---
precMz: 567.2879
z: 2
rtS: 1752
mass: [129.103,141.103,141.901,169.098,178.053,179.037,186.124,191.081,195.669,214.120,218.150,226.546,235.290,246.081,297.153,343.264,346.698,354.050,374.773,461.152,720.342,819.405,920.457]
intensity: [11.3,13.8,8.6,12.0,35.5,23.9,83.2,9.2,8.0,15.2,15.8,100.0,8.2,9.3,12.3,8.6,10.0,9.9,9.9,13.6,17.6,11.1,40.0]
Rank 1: NVTVSDEEIK
Chance of being right: 90%
Elemental formula: C47H80N12O20
Theoretical neutral mass: 1132.5612 Da
Error: +0.1 ppm
Explained intensity: 42%
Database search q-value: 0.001
Measured neutral mass: 1132.561 Da
Residues whose order the peaks leave open: N1-V2, S5-K10
Ions assigned: y1-H2O (129.10), a2 (186.12), b2 (214.12), b3-H2O (297.15), internal SDEE (461.15), y6 (720.34), y7 (819.41), y8 (920.46)

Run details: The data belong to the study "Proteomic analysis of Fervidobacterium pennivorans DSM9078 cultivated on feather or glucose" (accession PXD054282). Origin (species): Fervidobacterium pennivorans DSM 9078. Sample conditions: strain: DSM 9078; genome: CP003260. Proteins were proteolysed with trypsin. Instrument of acquisition: Orbitrap Exploris 480.